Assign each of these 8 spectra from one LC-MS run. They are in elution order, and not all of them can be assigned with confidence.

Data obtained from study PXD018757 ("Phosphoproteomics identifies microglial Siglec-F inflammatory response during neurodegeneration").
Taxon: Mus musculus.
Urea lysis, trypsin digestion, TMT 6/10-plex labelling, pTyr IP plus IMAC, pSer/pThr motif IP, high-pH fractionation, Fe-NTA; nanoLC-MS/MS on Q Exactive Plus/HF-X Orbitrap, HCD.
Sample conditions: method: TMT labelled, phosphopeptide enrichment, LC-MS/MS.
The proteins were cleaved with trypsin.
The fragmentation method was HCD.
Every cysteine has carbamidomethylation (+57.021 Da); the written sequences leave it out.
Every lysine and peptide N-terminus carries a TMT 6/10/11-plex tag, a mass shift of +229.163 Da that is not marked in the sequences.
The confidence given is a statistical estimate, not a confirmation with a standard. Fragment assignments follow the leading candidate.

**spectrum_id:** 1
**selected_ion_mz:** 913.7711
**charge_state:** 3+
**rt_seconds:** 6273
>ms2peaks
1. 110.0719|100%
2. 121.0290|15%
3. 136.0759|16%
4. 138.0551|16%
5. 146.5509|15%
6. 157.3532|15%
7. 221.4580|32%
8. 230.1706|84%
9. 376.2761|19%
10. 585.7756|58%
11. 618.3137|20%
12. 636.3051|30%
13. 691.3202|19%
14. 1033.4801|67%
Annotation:
y1	376.2761
b3	618.3137
b8	1033.4801
b9++	585.7756
b10++	636.3051
b11-H2O++	691.3202
imm H	110.0719
cleaved tag	230.1706
Sequence: EVCVSGGDHTQLTDLS(+79.97)PEEK, probability 60%; else EVCVSGGDHTQLT(+79.97)DLSPEEK, probability 15%; else EVCVSGGDHT(+79.97)QLTDLSPEEK, probability 10%

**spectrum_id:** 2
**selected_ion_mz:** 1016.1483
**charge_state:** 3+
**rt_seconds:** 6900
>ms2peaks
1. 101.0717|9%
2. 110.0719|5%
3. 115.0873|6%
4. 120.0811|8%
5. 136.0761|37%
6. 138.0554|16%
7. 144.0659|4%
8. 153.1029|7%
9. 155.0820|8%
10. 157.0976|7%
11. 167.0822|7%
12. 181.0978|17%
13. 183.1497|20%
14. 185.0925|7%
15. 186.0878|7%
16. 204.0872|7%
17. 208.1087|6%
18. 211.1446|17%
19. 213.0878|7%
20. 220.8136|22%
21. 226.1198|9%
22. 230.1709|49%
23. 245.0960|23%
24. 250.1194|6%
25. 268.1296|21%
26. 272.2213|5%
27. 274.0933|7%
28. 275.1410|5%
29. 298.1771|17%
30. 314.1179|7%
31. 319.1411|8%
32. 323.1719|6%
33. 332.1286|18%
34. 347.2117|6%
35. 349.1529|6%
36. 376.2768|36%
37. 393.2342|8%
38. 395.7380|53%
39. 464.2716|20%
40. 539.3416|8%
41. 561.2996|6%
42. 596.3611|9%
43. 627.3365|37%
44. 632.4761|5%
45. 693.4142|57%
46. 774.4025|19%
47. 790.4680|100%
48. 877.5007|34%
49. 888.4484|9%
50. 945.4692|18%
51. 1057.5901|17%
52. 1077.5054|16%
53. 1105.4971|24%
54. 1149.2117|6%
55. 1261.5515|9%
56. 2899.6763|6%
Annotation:
y1	376.2768
y2	539.3416
y3	596.3611
y4	693.4142
y4++	347.2117
y5	790.4680
y5++	395.7380
y6	877.5007
y8++	561.2996
b1	393.2342
b2	464.2716
b3	627.3365
b4	774.4025
b5	888.4484
b6	945.4692
b7	1105.4971
y8-CH4SO	1057.5901
b9-H3PO4	1261.5515
a7	1077.5054
internal PG	155.0820
internal SP-CO	157.0976
internal SP-H2O	167.0822
internal PL-CO	183.1497
internal SP	185.0925
internal PL	211.1446
internal PM(+15.99)	245.0960
internal PLS	298.1771
internal SPM(+15.99)-H2O	314.1179
internal FNG	319.1411
internal SPM(+15.99)	332.1286
imm F	120.0811
imm Y	136.0761
cleaved tag	230.1709
Sequence: YAYFNGCSS(+79.97)PTAPLSPM(+15.99)SPPGYK, probability 45%; else YAYFNGCSSPTAPLS(+79.97)PM(+15.99)SPPGYK, probability 40%; else YAYFNGCS(+79.97)SPTAPLSPM(+15.99)SPPGYK, probability 10%

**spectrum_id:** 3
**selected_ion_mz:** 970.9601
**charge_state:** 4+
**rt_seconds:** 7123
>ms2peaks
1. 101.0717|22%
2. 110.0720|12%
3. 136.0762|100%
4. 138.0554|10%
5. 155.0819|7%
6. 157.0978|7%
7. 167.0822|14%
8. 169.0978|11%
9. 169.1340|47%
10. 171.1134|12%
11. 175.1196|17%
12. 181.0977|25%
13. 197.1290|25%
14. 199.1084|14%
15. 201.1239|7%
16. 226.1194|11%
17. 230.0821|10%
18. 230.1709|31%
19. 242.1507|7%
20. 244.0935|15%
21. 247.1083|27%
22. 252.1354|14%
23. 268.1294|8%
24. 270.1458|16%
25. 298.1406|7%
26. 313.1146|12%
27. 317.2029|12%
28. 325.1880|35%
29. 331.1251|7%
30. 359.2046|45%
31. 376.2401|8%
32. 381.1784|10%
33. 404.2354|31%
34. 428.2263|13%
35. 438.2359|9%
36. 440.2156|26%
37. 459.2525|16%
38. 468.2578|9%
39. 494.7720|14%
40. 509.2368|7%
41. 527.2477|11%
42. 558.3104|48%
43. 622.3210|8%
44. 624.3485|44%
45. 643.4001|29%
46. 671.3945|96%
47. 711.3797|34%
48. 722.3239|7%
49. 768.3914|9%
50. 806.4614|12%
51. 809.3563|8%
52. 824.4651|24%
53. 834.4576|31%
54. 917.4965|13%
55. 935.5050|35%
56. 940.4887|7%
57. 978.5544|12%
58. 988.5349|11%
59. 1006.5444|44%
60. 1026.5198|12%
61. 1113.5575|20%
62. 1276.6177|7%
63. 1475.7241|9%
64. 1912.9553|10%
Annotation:
y1	175.1196
y3	359.2046
y6	722.3239
y7	809.3563
b1	317.2029
b2	404.2354
b4	558.3104
b5	671.3945
b6	834.4576
b7	935.5050
b8	1006.5444
y4-H3PO4	428.2263
y6-H3PO4	624.3485
y7-H3PO4	711.3797
y8-H3PO4	824.4651
y10-H3PO4	1026.5198
y11-H3PO4	1113.5575
y12-H3PO4	1276.6177
b7-H2O	917.4965
b8-H2O	988.5349
a2	376.2401
a5	643.4001
a6	806.4614
a8	978.5544
internal PG	155.0819
internal AP	169.0978
internal PV-CO	169.1340
internal GL	171.1134
internal PT-H2O	181.0977
internal PV	197.1290
internal PT	199.1084
internal SL	201.1239
internal QP	226.1194
internal LQ	242.1507
internal QD	244.0935
internal TAP-H2O	252.1354
internal TAP	270.1458
internal QDS-H2O	313.1146
internal PVQ	325.1880
internal QDS	331.1251
internal PVQD	440.2156
internal PVQDS	527.2477
imm Q	101.0717
imm Y	136.0762
cleaved tag	230.1709
Sequence: SSPGLYTAPVQDSLQPTAVS(+79.97)PTYSSDISPVS(+79.97)PSR, probability 55%; else SSPGLYTAPVQDS(+79.97)LQPTAVSPTYSSDISPVS(+79.97)PSR, probability 15%; else SSPGLYTAPVQDSLQPTAVSPT(+79.97)YSSDISPVS(+79.97)PSR, probability 10%; else SSPGLYTAPVQDSLQPT(+79.97)AVSPTYSSDISPVS(+79.97)PSR, probability 5%

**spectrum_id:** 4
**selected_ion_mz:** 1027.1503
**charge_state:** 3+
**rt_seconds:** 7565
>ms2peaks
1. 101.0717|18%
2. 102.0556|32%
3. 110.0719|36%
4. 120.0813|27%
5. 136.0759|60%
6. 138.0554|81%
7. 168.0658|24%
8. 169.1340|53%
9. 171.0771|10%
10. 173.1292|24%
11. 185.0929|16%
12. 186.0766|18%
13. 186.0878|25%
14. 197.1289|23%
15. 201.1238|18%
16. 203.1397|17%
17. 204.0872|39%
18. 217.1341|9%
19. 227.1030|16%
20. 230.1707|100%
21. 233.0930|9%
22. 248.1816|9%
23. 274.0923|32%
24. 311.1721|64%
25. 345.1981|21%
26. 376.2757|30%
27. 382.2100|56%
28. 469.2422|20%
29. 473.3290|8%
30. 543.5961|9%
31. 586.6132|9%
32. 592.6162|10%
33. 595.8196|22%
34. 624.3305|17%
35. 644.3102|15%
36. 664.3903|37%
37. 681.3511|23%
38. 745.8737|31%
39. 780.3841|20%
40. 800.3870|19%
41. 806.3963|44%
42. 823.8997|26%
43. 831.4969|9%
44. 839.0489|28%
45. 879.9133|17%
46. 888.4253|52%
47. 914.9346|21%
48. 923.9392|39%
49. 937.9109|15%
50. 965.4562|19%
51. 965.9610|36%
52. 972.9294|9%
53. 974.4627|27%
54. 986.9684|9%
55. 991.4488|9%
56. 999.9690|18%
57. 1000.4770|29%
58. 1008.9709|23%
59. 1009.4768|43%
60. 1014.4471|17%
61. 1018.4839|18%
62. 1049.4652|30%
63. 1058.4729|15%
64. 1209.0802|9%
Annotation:
y2	203.1397
b1	345.1981
b3	831.4969
b6++	595.8196
b7++	624.3305
b8++	681.3511
b9++	745.8737
b13++	972.9294
b10-H3PO4++	780.3841
b11-H3PO4++	823.8997
b12-H3PO4++	888.4253
b13-H3PO4++	923.9392
b14-H3PO4++	974.4627
b14-H2O++	1014.4471
internal PVN	311.1721
internal PVNA	382.2100
imm E	102.0556
imm Y	136.0759
cleaved tag	230.1707
Sequence: DKEETEGNES(+79.97)SEATSPVNAIYSLA, probability 85%; else DKEETEGNESS(+79.97)EATSPVNAIYSLA, probability 10%

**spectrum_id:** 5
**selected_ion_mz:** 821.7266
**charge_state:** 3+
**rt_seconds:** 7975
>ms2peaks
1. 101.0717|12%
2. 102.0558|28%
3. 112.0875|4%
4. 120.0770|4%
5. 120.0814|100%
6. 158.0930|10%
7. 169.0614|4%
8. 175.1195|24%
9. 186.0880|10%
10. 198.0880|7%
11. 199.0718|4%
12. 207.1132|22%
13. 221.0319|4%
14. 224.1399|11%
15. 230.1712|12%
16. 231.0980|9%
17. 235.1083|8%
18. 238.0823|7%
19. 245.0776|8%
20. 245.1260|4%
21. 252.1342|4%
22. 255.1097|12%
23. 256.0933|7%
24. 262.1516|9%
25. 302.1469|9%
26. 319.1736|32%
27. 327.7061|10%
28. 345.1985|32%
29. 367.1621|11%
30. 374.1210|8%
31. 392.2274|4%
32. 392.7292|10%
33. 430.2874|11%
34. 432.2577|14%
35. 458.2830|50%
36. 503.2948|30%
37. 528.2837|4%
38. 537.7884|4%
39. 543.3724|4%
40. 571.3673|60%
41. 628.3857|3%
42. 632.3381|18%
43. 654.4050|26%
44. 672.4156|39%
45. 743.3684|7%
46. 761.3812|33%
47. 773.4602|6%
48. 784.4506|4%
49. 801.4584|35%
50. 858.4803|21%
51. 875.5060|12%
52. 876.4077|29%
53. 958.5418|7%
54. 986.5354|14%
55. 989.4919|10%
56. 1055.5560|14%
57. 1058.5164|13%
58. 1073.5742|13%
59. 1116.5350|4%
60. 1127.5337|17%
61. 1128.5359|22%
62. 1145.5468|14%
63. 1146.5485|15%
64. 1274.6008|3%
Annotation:
y1	175.1195
y2	262.1516
y3	319.1736
y4	432.2577
y5	503.2948
y6	632.3381
y7	761.3812
y8	876.4077
y9	989.4919
b1	345.1985
b2	458.2830
b3	571.3673
b4	672.4156
b5	801.4584
b6	858.4803
b7	986.5354
b8	1073.5742
y1-NH3	158.0930
y2-NH3	245.1260
y3-NH3	302.1469
y7-H2O	743.3684
y10-H3PO4	1058.5164
y11-H3PO4	1145.5468
b4-H2O	654.4050
b8-H2O	1055.5560
a2	430.2874
a3	543.3724
a5	773.4602
a7	958.5418
internal GQ	186.0880
internal SF-CO	207.1132
internal TE	231.0980
internal SF	235.1083
internal DE	245.0776
internal DEE	374.1210
imm Q	101.0717
imm E	102.0558
imm R-NH3	112.0875
imm F	120.0814
cleaved tag	230.1712
y11-H3PO4 iso1	1146.5485
Sequence: DLLTEGQSFSS(+79.97)LDEEALGSR, probability 90%; else DLLTEGQSFS(+79.97)SLDEEALGSR, probability 10%

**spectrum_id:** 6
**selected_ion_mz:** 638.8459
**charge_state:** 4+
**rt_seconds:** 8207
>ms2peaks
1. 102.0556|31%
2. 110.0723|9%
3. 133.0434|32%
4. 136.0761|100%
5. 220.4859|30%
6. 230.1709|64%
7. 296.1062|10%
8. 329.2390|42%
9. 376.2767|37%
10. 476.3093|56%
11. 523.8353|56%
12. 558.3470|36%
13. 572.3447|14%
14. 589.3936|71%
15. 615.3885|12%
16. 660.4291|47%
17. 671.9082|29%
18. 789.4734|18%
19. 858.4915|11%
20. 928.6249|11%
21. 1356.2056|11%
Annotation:
y1	376.2767
y5++	523.8353
b1	329.2390
b2	476.3093
b3	589.3936
b4	660.4291
b5	789.4734
y6-H3PO4++	558.3470
y8-H3PO4++	671.9082
imm E	102.0556
imm C(cam)	133.0434
imm Y	136.0761
cleaved tag	230.1709
Sequence: VFLAECYNLS(+79.97)PTKDK, probability 98%

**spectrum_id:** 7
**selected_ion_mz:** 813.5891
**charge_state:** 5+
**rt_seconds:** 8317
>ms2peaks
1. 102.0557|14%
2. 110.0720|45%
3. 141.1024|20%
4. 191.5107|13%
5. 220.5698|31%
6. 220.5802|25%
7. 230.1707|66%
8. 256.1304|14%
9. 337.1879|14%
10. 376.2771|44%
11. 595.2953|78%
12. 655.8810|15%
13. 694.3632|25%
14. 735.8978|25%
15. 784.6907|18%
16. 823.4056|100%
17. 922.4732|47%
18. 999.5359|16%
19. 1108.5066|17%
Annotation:
y1	376.2771
b3	595.2953
b4	694.3632
b5	823.4056
b6	922.4732
y9-H3PO4++	655.8810
y10-H3PO4++	735.8978
internal PAS	256.1304
imm E	102.0557
imm H	110.0720
cleaved tag	230.1707
Sequence: YSDVEVPASVTGHSFASDGDSGTCS(+79.97)PLRHSFQK, probability 40%; else YSDVEVPASVTGHSFASDGDSGTCSPLRHS(+79.97)FQK, probability 20%

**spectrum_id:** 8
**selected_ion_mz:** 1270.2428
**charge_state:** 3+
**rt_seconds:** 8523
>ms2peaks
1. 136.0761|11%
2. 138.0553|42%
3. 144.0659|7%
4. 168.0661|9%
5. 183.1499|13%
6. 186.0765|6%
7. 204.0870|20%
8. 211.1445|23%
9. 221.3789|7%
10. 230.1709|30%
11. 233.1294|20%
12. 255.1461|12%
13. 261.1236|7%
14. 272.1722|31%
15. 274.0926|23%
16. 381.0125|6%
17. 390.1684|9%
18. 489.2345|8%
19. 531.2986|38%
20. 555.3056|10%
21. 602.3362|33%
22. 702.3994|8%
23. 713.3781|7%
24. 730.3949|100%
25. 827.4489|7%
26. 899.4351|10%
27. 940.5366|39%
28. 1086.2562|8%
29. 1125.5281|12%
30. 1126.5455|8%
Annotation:
y2	272.1722
y4	555.3056
y6	713.3781
y8	899.4351
y10	1125.5281
b3	531.2986
b4	602.3362
b5	730.3949
b6	827.4489
b7	940.5366
y2-NH3	255.1461
a5	702.3994
internal PL-CO	183.1499
internal PL	211.1445
internal PY-CO	233.1294
internal PY	261.1236
internal PYE	390.1684
internal PLYD	489.2345
imm Y	136.0761
cleaved tag	230.1709
Sequence: ETAAQPLPLYDTPYEPEDEGAS(+79.97)PEGEGTPWPR, probability 55%; else ETAAQPLPLYDT(+79.97)PYEPEDEGASPEGEGTPWPR, probability 15%; else ETAAQPLPLYDTPY(+79.97)EPEDEGASPEGEGTPWPR, probability 10%; else ETAAQPLPLY(+79.97)DTPYEPEDEGASPEGEGTPWPR, probability 10%